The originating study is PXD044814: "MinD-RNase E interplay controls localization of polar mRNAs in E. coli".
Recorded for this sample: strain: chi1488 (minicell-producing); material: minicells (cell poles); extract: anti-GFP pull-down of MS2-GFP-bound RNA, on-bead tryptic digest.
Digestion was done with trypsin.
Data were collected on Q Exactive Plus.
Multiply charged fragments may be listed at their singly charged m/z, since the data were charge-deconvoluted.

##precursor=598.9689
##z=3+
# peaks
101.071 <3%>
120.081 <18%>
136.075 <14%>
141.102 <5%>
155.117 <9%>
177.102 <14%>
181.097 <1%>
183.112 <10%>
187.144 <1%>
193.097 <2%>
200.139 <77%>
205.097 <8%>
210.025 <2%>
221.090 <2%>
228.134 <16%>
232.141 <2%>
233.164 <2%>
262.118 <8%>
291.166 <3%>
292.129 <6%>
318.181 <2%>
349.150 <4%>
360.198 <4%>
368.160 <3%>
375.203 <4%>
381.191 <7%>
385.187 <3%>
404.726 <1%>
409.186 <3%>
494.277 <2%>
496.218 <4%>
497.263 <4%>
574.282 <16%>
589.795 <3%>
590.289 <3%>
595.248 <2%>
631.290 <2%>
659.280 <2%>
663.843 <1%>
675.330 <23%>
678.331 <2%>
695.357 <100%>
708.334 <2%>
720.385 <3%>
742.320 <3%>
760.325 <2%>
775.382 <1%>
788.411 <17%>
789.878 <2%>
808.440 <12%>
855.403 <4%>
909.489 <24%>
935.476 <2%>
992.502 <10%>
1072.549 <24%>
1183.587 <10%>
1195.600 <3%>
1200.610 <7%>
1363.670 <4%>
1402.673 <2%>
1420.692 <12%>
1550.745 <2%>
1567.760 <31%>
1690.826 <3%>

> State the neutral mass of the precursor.
With 1.00728 as the proton mass, (m/z − 1.00728) × 3 = 1793.885 Da.

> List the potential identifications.
NIFGYQYTIPTHQGR
Confidence in the match: 0.99

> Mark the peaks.
* 232.141 = y2+
* 360.198 = y3+
* 695.357 = y6+
* 808.440 = y7+
* 404.726 = y7++
* 909.489 = y8+
* 1072.549 = y9+
* 1200.610 = y10+
* 1363.670 = y11+
* 1420.692 = y12+
* 1567.760 = y13+
* 228.134 = b2+
* 375.203 = b3+
* 678.331 = y6-NH3+
* 1183.587 = y10-NH3+
* 1402.673 = y12-H2O+
* 1550.745 = y13-NH3+
* 775.382 = y13-H2O++
* 200.139 = a2+
* 177.102 = int FG-CO
* 193.097 = int GY-CO
* 205.097 = int FG
* 221.090 = int GY
* 292.129 = int YQ
* 318.181 = int IFG
* 349.150 = int GYQ
* 368.160 = int FGY
* 496.218 = int FGYQ
* 101.071 = Imm-Q
* 120.081 = Imm-F
* 136.075 = Imm-Y